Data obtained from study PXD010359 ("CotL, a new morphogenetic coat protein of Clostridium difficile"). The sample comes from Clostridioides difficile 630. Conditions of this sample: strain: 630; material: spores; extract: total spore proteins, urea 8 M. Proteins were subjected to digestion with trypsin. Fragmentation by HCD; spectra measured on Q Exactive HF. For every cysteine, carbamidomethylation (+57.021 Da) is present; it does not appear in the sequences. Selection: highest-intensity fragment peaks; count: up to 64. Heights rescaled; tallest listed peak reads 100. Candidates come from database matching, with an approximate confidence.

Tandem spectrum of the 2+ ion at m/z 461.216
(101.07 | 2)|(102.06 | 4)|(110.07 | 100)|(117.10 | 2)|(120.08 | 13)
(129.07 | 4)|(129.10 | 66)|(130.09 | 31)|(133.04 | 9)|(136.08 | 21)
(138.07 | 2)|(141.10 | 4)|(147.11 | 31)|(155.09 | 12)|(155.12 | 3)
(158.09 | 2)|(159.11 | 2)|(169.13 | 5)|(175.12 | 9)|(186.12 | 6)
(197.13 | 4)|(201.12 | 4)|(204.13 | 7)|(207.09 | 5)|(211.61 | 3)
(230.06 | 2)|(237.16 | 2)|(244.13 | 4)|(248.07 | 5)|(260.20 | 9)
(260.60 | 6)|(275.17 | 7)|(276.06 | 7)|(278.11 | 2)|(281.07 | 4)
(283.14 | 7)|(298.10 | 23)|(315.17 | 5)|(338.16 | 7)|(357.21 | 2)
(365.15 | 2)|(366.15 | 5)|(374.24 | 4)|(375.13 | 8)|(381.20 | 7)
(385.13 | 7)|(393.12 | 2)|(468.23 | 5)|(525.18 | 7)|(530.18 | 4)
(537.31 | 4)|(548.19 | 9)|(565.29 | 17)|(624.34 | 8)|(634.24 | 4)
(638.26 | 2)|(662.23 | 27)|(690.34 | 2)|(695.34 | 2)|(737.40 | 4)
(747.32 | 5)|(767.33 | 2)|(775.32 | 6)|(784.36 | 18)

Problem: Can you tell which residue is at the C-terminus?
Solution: K = lysine.

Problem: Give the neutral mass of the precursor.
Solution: 920.417 Da = 2 × (m/z − 1.00728).

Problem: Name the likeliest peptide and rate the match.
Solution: HCSYNLK
ID confidence: 99%

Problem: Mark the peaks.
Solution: imm H at 110.07; y1-H2O at 129.10; y1-NH3 at 130.09; imm C(cam) at 133.04; imm Y at 136.08; y1 at 147.11; int CS-H2O at 230.06; int CS at 248.07; y2 at 260.20; int YN at 278.11; b2 at 298.10; y3-NH3 at 357.21; int SYN at 365.15; y3 at 374.24; b3 at 385.13; int CSYN at 525.18; b4-H2O at 530.18; y4 at 537.31; b4 at 548.19; y5 at 624.34; a5 at 634.24; b5 at 662.23; a6 at 747.32; y6-NH3 at 767.33; b6 at 775.32; y6 at 784.36

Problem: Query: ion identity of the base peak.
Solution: The m/z 110.07 peak is imm H, meaning the immonium ion of histidine.

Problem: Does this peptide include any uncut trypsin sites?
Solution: Zero.

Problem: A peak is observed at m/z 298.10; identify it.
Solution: m/z 298.10 is b2: the first 2 residues (HC), charge 1+.

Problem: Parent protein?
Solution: DUF4116 domain-containing protein (CD630_08090, Q18A04), residues 163 to 169.